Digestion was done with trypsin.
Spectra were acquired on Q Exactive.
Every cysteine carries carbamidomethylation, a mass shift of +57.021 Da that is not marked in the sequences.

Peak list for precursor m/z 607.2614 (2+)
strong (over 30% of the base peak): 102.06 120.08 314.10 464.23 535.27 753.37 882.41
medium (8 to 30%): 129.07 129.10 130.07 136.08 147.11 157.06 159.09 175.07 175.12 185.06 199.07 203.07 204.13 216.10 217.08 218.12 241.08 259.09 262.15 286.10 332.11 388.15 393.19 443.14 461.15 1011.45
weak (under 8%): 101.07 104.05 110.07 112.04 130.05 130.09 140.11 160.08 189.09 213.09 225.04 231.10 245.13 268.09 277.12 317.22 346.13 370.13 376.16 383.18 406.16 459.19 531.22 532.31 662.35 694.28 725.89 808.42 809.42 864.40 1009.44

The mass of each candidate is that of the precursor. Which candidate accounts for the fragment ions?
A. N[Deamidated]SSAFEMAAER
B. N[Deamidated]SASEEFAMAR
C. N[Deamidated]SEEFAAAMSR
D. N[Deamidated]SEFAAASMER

C, N[Deamidated]SEEFAAAMSR. A count of matched b and y ions gives 3 for A, 3 for B, 11 for C and 5 for D.

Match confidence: 99%
Annotation: 102.06 = immonium E; 104.05 = immonium M; 120.08 = immonium F; 175.07 = a2; 175.12 = y1; 185.06 = b2-H2O; 189.09 = int SE-CO; 199.07 = int SE-H2O; 203.07 = b2; 217.08 = int SE; 231.10 = int EE-CO; 241.08 = int EE-H2O; 245.13 = y2-NH3; 259.09 = int EE; 262.15 = y2; 277.12 = int EF; 314.10 = b3-H2O; 332.11 = b3; 346.13 = int SEE; 376.16 = y3-NH3; 388.15 = int EEF-H2O; 393.19 = y3; 406.16 = int EEF; 443.14 = b4-H2O; 461.15 = b4; 464.23 = y4; 535.27 = y5; 753.37 = y7; 864.40 = y8-H2O; 882.41 = y8; 1011.45 = y9